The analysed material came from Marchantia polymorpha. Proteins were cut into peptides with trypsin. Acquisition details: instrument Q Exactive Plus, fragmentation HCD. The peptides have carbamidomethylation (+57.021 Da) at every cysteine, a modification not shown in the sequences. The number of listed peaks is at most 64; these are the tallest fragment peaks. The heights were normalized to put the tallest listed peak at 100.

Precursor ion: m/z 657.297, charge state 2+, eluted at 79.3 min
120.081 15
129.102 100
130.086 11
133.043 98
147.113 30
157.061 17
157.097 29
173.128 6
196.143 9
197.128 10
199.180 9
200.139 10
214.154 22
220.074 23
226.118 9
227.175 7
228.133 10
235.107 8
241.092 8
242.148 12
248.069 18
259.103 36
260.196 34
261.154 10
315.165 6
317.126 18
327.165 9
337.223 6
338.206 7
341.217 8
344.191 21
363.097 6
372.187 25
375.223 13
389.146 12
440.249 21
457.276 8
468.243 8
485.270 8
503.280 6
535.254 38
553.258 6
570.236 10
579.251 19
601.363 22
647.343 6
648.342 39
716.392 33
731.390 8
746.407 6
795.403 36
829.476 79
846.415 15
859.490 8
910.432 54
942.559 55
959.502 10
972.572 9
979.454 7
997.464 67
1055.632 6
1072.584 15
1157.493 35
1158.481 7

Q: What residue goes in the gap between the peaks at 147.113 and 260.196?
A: That is a gap of 113.083, so it matches leucine or isoleucine (L/I) (residue mass 113.084).

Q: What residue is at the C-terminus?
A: Lysine [K].

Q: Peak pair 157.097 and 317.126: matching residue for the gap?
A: Measured gap 160.029 versus residue mass 160.031: a match to cysteine (C) with carbamidomethylation.

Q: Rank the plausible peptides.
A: GVCSN[Deamidated]FLCDLK, very strong, 99%

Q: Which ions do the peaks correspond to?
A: 120.081 immonium F | 129.102 a2 | 130.086 y1-NH3 | 133.043 immonium C(cam) | 147.113 y1 | 157.097 b2 | 220.074 internal-CS-CO | 248.069 internal-CS | 260.196 y2 | 317.126 b3 | 363.097 internal-CSN[Deamidated] | 375.223 y3 | 389.146 internal-LCD | 535.254 y4 | 579.251 y9(2+) | 648.342 y5 | 795.403 y6 | 910.432 y7 | 979.454 y8-H2O | 997.464 y8 | 1157.493 y9

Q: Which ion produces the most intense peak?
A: The signal at m/z 129.102 corresponds to a2, namely the first 2 residues (GV), charge 1+, minus CO.

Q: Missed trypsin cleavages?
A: Zero missed sites.

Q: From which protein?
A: Ferredoxin--NADP reductase, chloroplastic (AXG93_3612s1120, A0A176WBD1), residues 189 to 199.